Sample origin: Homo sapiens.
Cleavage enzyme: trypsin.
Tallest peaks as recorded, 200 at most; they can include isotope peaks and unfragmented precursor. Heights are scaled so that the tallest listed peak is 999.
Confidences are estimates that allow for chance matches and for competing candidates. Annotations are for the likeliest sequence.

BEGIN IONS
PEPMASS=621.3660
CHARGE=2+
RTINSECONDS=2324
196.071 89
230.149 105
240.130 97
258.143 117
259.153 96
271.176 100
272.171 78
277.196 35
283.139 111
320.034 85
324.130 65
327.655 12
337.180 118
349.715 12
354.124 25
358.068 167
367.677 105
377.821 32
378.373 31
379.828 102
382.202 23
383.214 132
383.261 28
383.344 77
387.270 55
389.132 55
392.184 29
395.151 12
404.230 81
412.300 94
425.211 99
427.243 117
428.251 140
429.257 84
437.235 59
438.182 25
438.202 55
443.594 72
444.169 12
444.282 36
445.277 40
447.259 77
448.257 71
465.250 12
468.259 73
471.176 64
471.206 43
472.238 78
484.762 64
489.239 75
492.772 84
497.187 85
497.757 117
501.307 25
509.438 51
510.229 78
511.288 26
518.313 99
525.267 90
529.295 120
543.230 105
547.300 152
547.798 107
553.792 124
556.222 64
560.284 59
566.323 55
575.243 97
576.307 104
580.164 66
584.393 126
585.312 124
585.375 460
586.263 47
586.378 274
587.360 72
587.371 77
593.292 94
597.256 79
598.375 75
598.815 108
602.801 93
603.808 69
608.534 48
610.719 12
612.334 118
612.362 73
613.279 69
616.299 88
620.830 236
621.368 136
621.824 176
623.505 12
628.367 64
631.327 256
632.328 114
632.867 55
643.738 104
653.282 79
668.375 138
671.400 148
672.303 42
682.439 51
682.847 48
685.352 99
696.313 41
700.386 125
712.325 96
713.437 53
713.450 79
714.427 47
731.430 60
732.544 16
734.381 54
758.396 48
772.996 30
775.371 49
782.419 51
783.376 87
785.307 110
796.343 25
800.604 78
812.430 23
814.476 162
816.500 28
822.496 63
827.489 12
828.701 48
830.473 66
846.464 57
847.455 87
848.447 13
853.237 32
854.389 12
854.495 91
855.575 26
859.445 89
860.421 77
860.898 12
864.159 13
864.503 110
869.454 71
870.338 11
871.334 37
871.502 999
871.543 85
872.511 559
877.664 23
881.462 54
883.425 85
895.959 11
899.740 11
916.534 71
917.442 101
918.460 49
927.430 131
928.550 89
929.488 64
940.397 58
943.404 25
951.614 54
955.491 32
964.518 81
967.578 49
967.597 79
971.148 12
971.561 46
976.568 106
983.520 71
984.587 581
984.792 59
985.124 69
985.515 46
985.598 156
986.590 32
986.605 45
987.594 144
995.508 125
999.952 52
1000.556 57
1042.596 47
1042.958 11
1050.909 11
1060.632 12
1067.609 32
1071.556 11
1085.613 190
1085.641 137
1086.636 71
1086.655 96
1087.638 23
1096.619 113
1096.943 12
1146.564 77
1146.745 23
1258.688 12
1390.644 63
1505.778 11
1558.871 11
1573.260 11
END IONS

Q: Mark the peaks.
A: y3 = 387.27 | y5 = 585.38 | y6 = 713.44 | y7 = 814.48 | y8 = 871.50 | y9 = 984.59 | y10 = 1085.64 | b2 = 258.14 | b4 = 428.25 | b5 = 529.30 | b10 = 1067.61 | y2-NH3 = 271.18 | y8-H2O^2+ = 427.24 | b2-H2O = 240.13 | b5-H2O = 511.29 | a2 = 230.15 | a5 = 501.31 | prec-H2O^2+ = 612.36 | prec^2+ = 621.37 | b4 13C = 429.26 | y5 13C = 586.38 | y8 13C = 872.51 | y10 13C = 1086.64 | y10 13C2 = 1087.64

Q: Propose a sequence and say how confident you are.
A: (+57.02)-VTLGTQPTVLR
Match confidence: 0.90

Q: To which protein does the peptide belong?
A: DNA damage-binding protein 1 (DDB1, Q16531), residues 629 to 639.